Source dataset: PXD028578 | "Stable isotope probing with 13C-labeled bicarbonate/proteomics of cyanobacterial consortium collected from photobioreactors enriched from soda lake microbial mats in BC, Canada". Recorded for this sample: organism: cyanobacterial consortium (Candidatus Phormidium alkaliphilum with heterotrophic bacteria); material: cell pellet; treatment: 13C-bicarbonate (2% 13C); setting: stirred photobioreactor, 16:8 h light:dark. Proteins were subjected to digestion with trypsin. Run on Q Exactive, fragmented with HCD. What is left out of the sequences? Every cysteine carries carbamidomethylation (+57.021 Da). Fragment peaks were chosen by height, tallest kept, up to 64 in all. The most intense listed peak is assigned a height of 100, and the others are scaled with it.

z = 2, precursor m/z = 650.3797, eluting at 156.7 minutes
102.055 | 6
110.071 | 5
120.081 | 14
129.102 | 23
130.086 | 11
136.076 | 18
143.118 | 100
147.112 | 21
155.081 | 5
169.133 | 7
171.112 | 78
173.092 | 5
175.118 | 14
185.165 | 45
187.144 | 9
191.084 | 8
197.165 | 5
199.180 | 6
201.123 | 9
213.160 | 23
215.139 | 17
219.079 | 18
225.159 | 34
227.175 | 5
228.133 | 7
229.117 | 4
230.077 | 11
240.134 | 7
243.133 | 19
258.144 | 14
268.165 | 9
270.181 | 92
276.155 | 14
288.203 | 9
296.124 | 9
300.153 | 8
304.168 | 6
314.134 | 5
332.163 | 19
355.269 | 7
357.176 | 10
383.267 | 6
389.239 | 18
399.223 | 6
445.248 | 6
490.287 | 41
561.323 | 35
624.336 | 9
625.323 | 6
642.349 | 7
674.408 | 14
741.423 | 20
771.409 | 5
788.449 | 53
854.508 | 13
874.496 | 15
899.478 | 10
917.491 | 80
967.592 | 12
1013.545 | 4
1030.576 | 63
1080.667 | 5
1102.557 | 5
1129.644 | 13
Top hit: GLVLENLATLEK
Match probability: 0.99
Could also be: -
Explained intensity: 71%
Backbone bonds with an ion: 10 of 11
Observed mass: 1298.745 Da
Residues the ladder does not order: G1-L2
Matched peaks:
y1	147.11
y2	276.16
y3	389.24
y4	490.29
y5	561.32
y6	674.41
y7	788.45
y8	917.49
y9	1030.58
y10	1129.64
b2	171.11
b3	270.18
b4	383.27
y1-H2O	129.10
y1-NH3	130.09
y2-H2O	258.14
y8-H2O	899.48
y9-NH3	1013.55
a2	143.12
a4	355.27
internal AT-H2O	155.08
internal AT	173.09
internal LV-CO	185.17
internal TL-CO	187.14
internal LV	213.16
internal TL	215.14
internal NL	228.13
internal LE	243.13
internal LEN	357.18
immonium E	102.06